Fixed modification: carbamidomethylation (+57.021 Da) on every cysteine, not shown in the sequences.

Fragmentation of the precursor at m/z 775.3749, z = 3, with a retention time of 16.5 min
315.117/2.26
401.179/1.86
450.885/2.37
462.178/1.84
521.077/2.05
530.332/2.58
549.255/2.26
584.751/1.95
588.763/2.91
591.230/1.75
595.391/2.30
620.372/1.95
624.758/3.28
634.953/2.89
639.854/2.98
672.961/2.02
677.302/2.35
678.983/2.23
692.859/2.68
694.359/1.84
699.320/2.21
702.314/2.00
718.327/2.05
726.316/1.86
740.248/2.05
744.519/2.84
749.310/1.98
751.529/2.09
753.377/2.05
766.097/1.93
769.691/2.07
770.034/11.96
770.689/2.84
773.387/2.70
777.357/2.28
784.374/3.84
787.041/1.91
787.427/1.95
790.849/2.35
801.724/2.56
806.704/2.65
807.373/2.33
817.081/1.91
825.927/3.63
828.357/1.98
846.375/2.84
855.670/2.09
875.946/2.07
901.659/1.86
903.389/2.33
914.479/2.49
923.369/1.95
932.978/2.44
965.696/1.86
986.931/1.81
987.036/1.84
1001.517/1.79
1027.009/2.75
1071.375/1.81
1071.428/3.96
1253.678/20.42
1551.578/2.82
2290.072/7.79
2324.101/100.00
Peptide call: WSGENTQHMPPSQVQSLLER (prob. 90%)
Molecular formula: C99H154N30O33S; Mass error: +0.6 ppm; Share of listed intensity explained: 52%; Bonds covered: 6 of 19; Protein: Uncharacterized transporter YBR287W (YBR287W, P38355); Residues: 179-198; Taxon: Saccharomyces cerevisiae; Order not shown by the fragments: W1-E4, T6-H8, P11-S16, L17-R20
Assigned peaks:
b8-NH3++: 462.18
y4: 530.33
b10++: 584.75
b11-NH3++: 624.76
y12++: 692.86
precursor-NH3+++: 769.69
y15++: 875.95
b8-NH3: 923.37
y16++: 932.98
b9: 1071.43
y11: 1253.68
precursor: 2324.10

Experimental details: Sample source (organism): Saccharomyces cerevisiae. Sample conditions: strain: BY4741; material: isolated vacuoles; genotype: vps35 deletion; time: stationary phase. The proteins underwent trypsin digestion. Analysis was carried out on timsTOF Pro.